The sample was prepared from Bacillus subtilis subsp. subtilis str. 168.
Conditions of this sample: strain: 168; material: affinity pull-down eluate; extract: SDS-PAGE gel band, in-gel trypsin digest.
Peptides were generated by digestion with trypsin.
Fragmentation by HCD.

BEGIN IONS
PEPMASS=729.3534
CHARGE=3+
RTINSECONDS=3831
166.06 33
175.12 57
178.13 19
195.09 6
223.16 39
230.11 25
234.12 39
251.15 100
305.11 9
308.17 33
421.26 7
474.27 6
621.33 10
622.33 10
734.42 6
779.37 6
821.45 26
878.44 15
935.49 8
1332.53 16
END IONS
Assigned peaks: none made
Candidate: no peptide assigned
Precursor neutral mass: 2185.038 Da